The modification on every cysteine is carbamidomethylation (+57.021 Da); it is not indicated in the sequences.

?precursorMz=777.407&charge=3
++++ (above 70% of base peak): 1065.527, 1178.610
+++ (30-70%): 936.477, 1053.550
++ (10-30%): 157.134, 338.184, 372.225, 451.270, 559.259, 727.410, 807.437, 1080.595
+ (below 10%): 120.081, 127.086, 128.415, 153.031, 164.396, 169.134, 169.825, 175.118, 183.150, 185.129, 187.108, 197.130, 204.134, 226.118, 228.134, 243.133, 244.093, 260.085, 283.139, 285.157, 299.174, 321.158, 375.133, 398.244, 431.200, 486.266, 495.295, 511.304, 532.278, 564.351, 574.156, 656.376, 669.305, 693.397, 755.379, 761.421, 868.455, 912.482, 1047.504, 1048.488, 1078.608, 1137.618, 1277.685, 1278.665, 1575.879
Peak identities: 175.118 [y1] | 338.184 [y2] | 451.270 [y3] | 564.351 [y4] | 693.397 [y5] | 807.437 [y6] | 936.477 [y7] | 1065.527 [y8] | 1178.610 [y9] | 1277.685 [y10] | 185.129 [b2] | 431.200 [b4] | 559.259 [b5] | 755.379 [b7] | 868.455 [b8] | 1053.550 [b10] | 321.158 [y2-NH3] | 1047.504 [y8-H2O] | 1048.488 [y8-NH3] | 157.134 [a2] | 169.134 [PV-CO internal] | 197.130 [PV internal] | 226.118 [QP internal] | 228.134 [IN internal] | 243.133 [IE internal] | 244.093 [DQ internal] | 285.157 [NAV internal] | 299.174 [INA internal] | 375.133 [MDQ internal] | 398.244 [VINA internal] | 495.295 [PVINA internal]
Sequence: ALMDQPVINAVIEENEIIYR
Certainty: 0.99
Alternatives: nothing close
Modified residues: none
Elemental formula: C103H168N26O33S
Bond coverage: 15 of 19
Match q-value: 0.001
Observed mass: 2329.199 Da
Termini: one end was not made by the enzyme
Order taken from the database: A1-L2, M3-D4, P6-V7, N9-A10

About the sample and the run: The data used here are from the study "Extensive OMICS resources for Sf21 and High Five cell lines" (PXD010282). Species listed for the study: Spodoptera frugiperda and Trichoplusia ni. The sample: strain: High Five; material: cells; extract: tryptic peptides, high pH reversed-phase prefractionated; method: MaxQuant Andromeda peak list, HCD FTMS. Enzymatic digestion was performed using trypsin. Fragment peaks have been charge-reduced to 1+ wherever their charge could be determined.